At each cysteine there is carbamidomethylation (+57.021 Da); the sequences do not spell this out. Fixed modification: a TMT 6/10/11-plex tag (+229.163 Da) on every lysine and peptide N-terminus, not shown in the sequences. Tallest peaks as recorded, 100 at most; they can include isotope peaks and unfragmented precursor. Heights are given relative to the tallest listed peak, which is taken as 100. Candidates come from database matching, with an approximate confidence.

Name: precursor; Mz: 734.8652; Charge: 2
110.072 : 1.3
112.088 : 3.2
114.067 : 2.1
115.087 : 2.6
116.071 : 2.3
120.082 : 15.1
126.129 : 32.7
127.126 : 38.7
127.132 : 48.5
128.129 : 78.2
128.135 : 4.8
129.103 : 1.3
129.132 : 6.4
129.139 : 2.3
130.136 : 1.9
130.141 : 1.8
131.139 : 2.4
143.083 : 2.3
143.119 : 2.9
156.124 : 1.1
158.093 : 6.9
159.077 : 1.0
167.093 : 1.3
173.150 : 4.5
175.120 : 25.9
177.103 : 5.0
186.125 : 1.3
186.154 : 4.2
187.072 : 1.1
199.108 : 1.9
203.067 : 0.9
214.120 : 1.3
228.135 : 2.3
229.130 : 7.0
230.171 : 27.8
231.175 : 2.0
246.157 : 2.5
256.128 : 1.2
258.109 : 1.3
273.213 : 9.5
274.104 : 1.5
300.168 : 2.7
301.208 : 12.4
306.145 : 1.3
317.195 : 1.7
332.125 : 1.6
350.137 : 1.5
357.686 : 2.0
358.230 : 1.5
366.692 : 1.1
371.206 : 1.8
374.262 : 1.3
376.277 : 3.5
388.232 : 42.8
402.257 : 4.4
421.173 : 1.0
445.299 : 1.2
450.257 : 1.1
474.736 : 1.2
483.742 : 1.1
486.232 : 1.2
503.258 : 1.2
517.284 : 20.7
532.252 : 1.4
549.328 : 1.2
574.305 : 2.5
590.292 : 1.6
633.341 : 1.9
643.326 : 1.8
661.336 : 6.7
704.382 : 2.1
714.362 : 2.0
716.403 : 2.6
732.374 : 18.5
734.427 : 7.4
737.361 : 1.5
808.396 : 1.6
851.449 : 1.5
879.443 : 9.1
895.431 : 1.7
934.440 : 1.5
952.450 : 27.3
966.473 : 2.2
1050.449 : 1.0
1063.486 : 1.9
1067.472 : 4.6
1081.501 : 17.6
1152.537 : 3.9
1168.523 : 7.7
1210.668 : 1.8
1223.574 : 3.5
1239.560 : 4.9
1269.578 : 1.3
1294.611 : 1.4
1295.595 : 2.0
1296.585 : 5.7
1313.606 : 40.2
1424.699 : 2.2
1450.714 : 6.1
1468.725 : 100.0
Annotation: 175.120 is y1 +R | 246.157 is y2 +A | 317.195 is y3 +A | 388.232 is y4 +A | 503.258 is y5 +D | 590.292 is y6 +S | 737.361 is y7 +F | 808.396 is y8 +A | 895.431 is y9 +S | 952.450 is y10 +G | 1067.472 is y11 +D | 1168.523 is y12 +T | 301.208 is b1 +A | 402.257 is b2 +T | 517.284 is b3 +D | 574.305 is b4 +G | 661.336 is b5 +S | 732.374 is b6 +A | 879.443 is b7 +F | 966.473 is b8 +S | 1081.501 is b9 +D | 1152.537 is b10 +A | 1223.574 is b11 +A | 1294.611 is b12 +A | 158.093 is y1-NH3 | 229.130 is y2-NH3 | 300.168 is y3-NH3 | 371.206 is y4-NH3 | 486.232 is y5-NH3 | 934.440 is y10-H2O | 1050.449 is y11-NH3 | 643.326 is b5-H2O | 714.362 is b6-H2O | 1063.486 is b9-H2O | 273.213 is a1 | 374.262 is a2 | 633.341 is a5 | 704.382 is a6 | 851.449 is a7 | 1468.725 is p | 115.087 is internal AA-CO | 143.083 is internal AA | 159.077 is internal SA | 187.072 is internal DA | 203.067 is internal SD | 214.120 is internal AAA | 258.109 is internal DAA | 274.104 is internal TDG | 306.145 is internal SAF | 332.125 is internal FSD-H2O | 350.137 is internal FSD | 421.173 is internal AFSD | 112.088 is imm R-NH3 | 120.082 is imm F | 230.171 is cleaved tag | 126.129 is reporter ion | 127.126 is reporter ion | 127.132 is reporter ion | 128.129 is reporter ion | 128.135 is reporter ion | 129.132 is reporter ion | 129.139 is reporter ion | 130.136 is reporter ion | 130.141 is reporter ion | 131.139 is reporter ion | 231.175 is cleaved tag isotope
Interpretation: ATDGSAFSDAAAR 99%
Modifications: only the fixed ones | Theoretical neutral mass: 1467.7157 Da | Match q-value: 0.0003 | Precursor neutral mass: 1467.716 Da | Specificity: one end was not made by the enzyme | Order not shown by the fragments: none

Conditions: The biological material was derived from Cupriavidus necator H16. Experimental condition: strain: H16; material: cells. Proteolysis: trypsin. Tandem mass spectra were obtained on Q Exactive. The software merged each recognised isotope cluster into one peak at charge 1.